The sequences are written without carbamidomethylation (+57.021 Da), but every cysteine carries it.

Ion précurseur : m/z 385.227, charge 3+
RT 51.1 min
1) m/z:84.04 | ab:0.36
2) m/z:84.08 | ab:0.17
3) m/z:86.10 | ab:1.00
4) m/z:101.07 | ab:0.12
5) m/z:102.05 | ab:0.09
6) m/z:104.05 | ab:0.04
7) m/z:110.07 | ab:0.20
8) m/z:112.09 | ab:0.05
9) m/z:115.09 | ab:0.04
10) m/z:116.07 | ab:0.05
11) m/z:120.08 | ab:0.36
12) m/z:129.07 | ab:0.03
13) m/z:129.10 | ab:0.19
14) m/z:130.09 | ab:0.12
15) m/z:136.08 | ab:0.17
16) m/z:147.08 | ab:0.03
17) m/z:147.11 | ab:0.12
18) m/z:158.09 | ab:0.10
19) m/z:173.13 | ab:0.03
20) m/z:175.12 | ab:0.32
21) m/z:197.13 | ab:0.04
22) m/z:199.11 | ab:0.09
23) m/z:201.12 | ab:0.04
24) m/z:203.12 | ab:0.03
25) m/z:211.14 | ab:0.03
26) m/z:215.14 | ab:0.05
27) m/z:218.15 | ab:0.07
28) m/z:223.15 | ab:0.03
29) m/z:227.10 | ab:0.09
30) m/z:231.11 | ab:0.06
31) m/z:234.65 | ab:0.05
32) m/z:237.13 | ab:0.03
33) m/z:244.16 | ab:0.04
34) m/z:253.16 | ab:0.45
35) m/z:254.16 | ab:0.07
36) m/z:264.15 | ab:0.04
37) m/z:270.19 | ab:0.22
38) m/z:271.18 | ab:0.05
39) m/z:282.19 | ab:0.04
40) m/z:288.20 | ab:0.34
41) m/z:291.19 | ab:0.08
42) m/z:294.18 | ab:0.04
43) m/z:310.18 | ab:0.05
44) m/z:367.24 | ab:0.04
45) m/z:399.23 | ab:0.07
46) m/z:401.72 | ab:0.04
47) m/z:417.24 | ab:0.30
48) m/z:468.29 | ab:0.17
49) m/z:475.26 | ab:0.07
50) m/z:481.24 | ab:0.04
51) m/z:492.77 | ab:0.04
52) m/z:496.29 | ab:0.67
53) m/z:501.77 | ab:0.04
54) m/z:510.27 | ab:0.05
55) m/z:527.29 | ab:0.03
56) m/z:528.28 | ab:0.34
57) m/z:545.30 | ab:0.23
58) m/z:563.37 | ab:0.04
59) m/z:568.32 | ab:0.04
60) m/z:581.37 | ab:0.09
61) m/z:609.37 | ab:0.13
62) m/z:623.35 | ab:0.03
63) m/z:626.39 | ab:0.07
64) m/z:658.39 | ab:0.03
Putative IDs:
1) LRPELQELR (confidence 99%)
Mods: none
Calculated monoisotopic mass: 1152.6615 Da
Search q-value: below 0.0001
Observed mass: 1152.659 Da
Order not shown by the fragments: L1-R2
Identified fragments:
immonium E-H2O 84.04
immonium L/I 86.10
immonium Q 101.07
immonium E 102.05
immonium R-NH3 112.09
y1-NH3 158.09
y1 175.12
PE-CO internal 199.11
PE internal 227.10
b2-NH3 253.16
y4-H2O++ 264.15
b2 270.19
y2-NH3 271.18
y2 288.20
b3 367.24
y3-H2O 399.23
y3 417.24
a4 468.29
b4 496.29
y4-H2O 527.29
y4-NH3 528.28
y4 545.30
a5 581.37
b5 609.37
y5 658.39

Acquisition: Sample from Mytilus edulis. Proteolysis: trypsin. Spectra from Q Exactive.